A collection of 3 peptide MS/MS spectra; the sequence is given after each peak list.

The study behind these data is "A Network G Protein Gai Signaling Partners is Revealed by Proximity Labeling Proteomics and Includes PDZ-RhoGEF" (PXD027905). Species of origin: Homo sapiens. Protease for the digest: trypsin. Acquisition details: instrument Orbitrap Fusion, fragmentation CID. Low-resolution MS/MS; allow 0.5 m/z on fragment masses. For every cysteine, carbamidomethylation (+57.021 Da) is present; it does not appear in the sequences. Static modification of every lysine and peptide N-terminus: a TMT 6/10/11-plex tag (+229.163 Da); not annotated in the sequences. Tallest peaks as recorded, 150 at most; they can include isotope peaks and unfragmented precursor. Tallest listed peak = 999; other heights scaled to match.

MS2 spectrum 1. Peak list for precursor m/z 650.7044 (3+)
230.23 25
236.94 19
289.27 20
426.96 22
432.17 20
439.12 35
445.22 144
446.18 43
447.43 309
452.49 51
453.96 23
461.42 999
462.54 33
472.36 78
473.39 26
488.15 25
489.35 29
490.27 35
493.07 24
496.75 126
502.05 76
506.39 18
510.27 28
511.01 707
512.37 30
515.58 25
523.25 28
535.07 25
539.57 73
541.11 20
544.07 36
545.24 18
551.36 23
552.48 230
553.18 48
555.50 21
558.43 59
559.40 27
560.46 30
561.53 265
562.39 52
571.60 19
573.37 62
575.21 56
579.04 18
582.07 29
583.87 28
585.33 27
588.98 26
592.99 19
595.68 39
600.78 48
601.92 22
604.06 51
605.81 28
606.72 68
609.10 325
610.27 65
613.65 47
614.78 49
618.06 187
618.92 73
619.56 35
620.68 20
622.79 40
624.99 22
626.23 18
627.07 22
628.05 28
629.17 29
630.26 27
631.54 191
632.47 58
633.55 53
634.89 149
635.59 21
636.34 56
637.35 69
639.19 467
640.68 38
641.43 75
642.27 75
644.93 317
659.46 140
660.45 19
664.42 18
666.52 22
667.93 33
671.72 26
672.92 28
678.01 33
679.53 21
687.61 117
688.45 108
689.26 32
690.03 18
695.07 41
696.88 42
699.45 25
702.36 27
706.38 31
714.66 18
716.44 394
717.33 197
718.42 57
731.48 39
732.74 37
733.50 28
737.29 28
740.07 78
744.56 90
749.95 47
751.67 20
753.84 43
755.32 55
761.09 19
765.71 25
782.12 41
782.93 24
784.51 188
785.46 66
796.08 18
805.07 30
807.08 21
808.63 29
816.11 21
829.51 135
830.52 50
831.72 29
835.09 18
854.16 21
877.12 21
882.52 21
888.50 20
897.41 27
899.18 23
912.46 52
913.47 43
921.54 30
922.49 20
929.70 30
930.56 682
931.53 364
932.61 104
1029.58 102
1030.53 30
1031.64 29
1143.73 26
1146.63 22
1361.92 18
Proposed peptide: LETPNHVTLGTIGVNR 0.99
Modifications: only the fixed ones | Chemical formula: C82[13C]4H145N24[15N]O26 | Taxon: Homo sapiens | Precursor neutral mass: 1949.091 Da | Stretches of unproven order: L1-E2, P4-N5, G13-R16
Marked peaks:
461.42,b6²⁺
511.01,b7²⁺
930.56,y9
716.44,y7
931.53,y9 isotope
609.10,b9-H2O²⁺
644.93,p-H2O³⁺
561.53,b8²⁺
552.48,b8-H2O²⁺
717.33,y7 isotope
784.51,b5
618.06,b9²⁺
445.22,y4
659.46,y6
829.51,y8
1029.58,y10
744.56,b12-H2O²⁺
472.36,b2
785.46,b5 isotope
573.37,b3
558.43,y5
830.52,y8 isotope
446.18,y4 isotope
1030.53,y10 isotope
921.54,b6
583.87,y11²⁺
559.40,y5 isotope
473.39,b2 isotope
922.49,b6 isotope
660.45,y6 isotope

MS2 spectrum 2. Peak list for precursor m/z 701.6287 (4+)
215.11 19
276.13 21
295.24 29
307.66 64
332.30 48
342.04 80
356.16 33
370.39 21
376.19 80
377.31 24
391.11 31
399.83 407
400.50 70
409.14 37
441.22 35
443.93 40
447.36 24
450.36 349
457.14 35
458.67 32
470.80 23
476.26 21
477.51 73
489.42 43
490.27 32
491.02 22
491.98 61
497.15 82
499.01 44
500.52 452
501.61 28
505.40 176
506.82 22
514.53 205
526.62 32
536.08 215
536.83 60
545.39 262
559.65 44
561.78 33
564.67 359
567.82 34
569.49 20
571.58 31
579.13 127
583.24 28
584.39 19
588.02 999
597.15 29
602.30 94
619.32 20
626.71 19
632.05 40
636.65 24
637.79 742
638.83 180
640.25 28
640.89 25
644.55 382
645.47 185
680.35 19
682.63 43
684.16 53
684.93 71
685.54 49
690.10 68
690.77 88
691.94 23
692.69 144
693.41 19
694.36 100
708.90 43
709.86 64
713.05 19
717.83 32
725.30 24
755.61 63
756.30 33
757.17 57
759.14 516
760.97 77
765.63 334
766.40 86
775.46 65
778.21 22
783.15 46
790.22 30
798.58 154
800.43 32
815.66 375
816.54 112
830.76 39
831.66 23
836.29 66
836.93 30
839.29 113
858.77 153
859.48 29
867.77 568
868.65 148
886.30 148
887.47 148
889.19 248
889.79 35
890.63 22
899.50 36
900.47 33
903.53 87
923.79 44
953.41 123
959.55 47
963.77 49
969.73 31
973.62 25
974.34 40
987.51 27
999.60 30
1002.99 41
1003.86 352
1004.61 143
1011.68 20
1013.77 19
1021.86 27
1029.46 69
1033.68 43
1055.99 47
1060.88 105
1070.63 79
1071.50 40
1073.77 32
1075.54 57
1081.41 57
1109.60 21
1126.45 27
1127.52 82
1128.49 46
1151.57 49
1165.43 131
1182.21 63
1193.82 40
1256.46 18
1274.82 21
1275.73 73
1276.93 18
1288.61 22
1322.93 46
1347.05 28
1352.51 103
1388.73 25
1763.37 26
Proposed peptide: SEVPEDLAGFIELFQTPSHTK 0.99
Modifications: only the fixed ones | Chemical formula: C122[13C]8H201N27[15N]2O39 | Taxon: Homo sapiens | Precursor neutral mass: 2802.486 Da | Stretches of unproven order: S1-V3, P4-D6, P17-H19
Marked peaks:
588.02,y8²⁺
637.79,b10²⁺
867.77,y13²⁺
759.14,b12²⁺
500.52,b7²⁺
399.83,y5²⁺
644.55,y9²⁺
815.66,b13²⁺
564.67,b9²⁺
1003.86,b16²⁺
450.36,y6²⁺
765.63,y11²⁺
545.39,b3
889.19,b14²⁺
536.08,b8²⁺
514.53,y7²⁺
798.58,y5
858.77,y13-H2O²⁺
886.30,b6
579.13,y13³⁺ or y8-H2O²⁺
953.41,b15²⁺
839.29,y12²⁺
694.36,b11²⁺
1127.52,b9
376.19,y1
1070.63,b8
477.51,y2
959.55,y15²⁺
1128.49,b9 isotope
708.90,y10²⁺
1071.50,b8 isotope
899.50,y6
999.60,b7
377.31,y1 isotope
1109.60,b9-H2O
1274.82,b10

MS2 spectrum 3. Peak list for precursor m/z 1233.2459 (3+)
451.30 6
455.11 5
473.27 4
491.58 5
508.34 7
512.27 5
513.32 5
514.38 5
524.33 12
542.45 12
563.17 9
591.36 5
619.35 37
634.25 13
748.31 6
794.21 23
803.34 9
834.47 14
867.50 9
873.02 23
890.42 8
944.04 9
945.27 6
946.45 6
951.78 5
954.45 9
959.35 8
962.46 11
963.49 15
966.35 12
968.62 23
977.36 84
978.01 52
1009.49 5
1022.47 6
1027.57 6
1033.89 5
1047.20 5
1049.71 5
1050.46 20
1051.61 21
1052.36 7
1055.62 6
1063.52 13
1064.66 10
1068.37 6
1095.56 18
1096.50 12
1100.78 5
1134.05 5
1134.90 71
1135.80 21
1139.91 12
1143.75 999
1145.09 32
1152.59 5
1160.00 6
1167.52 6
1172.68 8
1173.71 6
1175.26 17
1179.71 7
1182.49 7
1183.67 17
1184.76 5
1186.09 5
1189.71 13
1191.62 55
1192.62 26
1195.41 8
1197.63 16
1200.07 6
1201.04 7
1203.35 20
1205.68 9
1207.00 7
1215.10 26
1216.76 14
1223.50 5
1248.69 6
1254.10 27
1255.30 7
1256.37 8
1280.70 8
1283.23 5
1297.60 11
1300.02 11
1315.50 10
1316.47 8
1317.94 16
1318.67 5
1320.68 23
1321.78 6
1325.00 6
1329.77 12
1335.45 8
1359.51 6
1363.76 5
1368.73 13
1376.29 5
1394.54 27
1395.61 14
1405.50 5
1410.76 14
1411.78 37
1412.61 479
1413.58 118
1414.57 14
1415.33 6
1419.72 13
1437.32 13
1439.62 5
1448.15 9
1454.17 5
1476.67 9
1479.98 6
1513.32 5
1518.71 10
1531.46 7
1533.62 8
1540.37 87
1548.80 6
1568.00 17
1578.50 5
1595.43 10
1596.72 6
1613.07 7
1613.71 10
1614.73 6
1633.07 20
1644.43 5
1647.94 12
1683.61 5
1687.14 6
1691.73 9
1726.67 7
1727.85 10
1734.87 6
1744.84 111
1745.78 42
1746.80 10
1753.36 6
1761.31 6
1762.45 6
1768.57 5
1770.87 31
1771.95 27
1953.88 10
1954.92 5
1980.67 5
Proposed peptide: SSSQPSSCCSDPSKPGGNVEGATQSLAEQMR 0.99
Modifications: only the fixed ones | Chemical formula: C142[13C]8H247N43[15N]2O57S3 | Taxon: Homo sapiens | Precursor neutral mass: 3696.716 Da | Stretches of unproven order: S1-Q4, P5-C8, C9-D11, P12-S13, P15-V19, G21-E28, Q29-R31
Marked peaks:
1143.75,y20²⁺
1412.61,b11
1413.58,b11 isotope
1744.84,y17
1540.37,y27²⁺
977.36,b14²⁺
1191.62,y11
1745.78,y17 isotope
619.35,b4
1254.10,b20²⁺
1394.54,b11-H2O
873.02,y17²⁺
1320.68,y12
1051.61,y18²⁺
1633.07,b28²⁺
1050.46,b8
1395.61,b11-H2O isotope
1321.78,y12 isotope